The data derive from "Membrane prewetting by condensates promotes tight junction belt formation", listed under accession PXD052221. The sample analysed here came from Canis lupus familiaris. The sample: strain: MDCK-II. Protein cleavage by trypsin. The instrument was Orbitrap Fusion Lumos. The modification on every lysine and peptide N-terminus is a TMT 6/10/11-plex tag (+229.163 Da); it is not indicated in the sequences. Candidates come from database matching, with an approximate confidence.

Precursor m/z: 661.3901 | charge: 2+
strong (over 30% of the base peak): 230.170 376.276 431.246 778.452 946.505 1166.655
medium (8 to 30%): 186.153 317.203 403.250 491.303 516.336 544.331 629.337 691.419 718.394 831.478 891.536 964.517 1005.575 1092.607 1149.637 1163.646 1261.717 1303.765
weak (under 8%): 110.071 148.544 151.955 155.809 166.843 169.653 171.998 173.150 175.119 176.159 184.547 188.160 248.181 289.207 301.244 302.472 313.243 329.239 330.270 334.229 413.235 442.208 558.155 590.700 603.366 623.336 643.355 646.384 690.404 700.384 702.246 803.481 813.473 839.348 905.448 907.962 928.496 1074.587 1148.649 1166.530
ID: SNLSSLDK, probability 0.99
PTMs: only the fixed ones | Chemical formula: C51[13C]8H102N12[15N]2O19 | Calculated monoisotopic mass: 1320.7655 Da | From protein: Gamma-glutamylcyclotransferase (GGCT, A0A8C0Q547) | Species: Canis lupus | Residues whose order the peaks leave open: none
Labelled peaks: 230.170 (whole tag), 289.207 (a1), 317.203 (b1), 376.276 (y1), 403.250 (a2), 413.235 (b2-H2O), 431.246 (b2), 491.303 (y2), 516.336 (a3), 544.331 (b3), 690.404 (a5), 691.419 (y4), 700.384 (b5-H2O), 718.394 (b5), 778.452 (y5), 803.481 (a6), 813.473 (b6-H2O), 831.478 (b6), 891.536 (y6), 928.496 (b7-H2O), 946.505 (b7), 1005.575 (y7)